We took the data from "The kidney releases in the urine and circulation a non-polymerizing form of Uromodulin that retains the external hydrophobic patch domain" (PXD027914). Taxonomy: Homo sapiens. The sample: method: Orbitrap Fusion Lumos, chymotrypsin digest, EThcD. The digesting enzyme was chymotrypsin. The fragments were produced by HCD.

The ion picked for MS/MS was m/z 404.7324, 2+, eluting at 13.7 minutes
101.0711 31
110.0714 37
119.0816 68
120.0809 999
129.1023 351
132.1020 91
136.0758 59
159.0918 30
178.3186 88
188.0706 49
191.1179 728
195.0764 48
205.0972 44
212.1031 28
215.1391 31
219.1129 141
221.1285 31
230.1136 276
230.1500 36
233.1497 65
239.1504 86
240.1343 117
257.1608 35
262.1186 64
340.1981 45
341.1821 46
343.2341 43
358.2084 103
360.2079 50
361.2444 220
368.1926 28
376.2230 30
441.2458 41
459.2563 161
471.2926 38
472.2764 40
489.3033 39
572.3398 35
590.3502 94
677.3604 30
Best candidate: AFTQKTI 0.99
Molecular formula: C37H61N9O11
Calculated monoisotopic mass: 807.4491 Da
Precursor error: +1.5 ppm
Bonds covered: 5 of 6
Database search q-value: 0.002
Measured neutral mass: 807.450 Da
Peptide ends: one end was not made by the enzyme
Residues whose order the peaks leave open: A1-F2
Peak labels:
101.0711 31 Imm-Q
110.0714 37 n/a
119.0816 68 n/a
120.0809 999 Imm-F
129.1023 351 n/a
132.1020 91 y1+
136.0758 59 n/a
159.0918 30 n/a
178.3186 88 n/a
188.0706 49 n/a
191.1179 728 a2+
195.0764 48 n/a
205.0972 44 n/a
212.1031 28 internal-TQ-H2O
215.1391 31 y2-H2O+
219.1129 141 b2+
221.1285 31 n/a
230.1136 276 internal-TQ
230.1500 36 internal-KT
233.1497 65 y2+
239.1504 86 n/a
240.1343 117 n/a
257.1608 35 internal-QK
262.1186 64 n/a
340.1981 45 internal-TQK-H2O
341.1821 46 n/a
343.2341 43 y3-H2O+
358.2084 103 internal-TQK
360.2079 50 y6-H2O++
361.2444 220 y3+
368.1926 28 n/a
376.2230 30 n/a
441.2458 41 n/a
459.2563 161 internal-TQKT
471.2926 38 y4-H2O+
472.2764 40 y4-NH3+
489.3033 39 y4+
572.3398 35 y5-H2O+
590.3502 94 y5+
677.3604 30 b6+